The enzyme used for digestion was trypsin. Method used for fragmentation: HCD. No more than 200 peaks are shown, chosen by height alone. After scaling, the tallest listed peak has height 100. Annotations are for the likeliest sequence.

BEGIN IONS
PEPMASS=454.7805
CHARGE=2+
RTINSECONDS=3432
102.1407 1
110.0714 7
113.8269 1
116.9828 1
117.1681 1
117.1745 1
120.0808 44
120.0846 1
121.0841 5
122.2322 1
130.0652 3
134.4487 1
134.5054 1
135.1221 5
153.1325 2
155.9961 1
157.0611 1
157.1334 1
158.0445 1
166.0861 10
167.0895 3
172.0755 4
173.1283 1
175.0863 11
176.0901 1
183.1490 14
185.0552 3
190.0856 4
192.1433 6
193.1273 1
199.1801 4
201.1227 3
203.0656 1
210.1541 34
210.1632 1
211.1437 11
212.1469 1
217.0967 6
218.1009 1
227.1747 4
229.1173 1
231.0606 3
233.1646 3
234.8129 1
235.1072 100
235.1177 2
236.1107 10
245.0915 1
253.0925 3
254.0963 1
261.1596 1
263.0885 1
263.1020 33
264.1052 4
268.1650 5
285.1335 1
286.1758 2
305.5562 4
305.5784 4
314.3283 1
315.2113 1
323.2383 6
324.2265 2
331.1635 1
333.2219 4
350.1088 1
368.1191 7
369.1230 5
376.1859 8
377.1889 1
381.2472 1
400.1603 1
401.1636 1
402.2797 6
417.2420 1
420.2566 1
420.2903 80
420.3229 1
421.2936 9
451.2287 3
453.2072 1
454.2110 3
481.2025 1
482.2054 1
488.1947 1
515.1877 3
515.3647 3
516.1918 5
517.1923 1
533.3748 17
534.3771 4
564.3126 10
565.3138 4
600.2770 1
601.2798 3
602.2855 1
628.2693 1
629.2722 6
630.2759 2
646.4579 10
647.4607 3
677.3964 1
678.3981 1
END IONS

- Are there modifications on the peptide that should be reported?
  Yes. Present: a heavy SILAC label on K8.

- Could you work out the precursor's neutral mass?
  In daltons, 907.546, from (m/z − 1.00728) × 2.

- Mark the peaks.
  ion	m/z
a2	235.1072
y4	420.2903
imm(F)	120.0808
y2	210.1541
b2	263.1020
y5	533.3748
internal-IP-CO	183.1490
internal-IP	211.1437
y6	646.4579
a2 isotope	236.1107
y4 isotope	421.2936
b3	376.1859
y2-H2O	192.1433
y3	323.2383
y4-H2O	402.2797
internal-PIG	268.1650
imm(F) isotope	121.0841
y1-H2O	135.1221
internal-LI-CO	199.1801
y5 isotope	534.3771
internal-LI	227.1747
b2 isotope	264.1052
y6 isotope	647.4607
internal-FL-CO	233.1646
internal-LIP	324.2265
y1	153.1325
b2-H2O	245.0915
internal-FL	261.1596
internal-IPIG	381.2472
internal-IP isotope	212.1469
y2-NH3	193.1273
b3 isotope	377.1889

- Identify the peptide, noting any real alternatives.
  DFLIPIGK[Label:13C(6)]
Match confidence: 0.99

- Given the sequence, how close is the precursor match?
  The calculated m/z equals 454.7810; accordingly, the error equals -1.1 ppm.

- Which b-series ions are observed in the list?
  b2 and b3.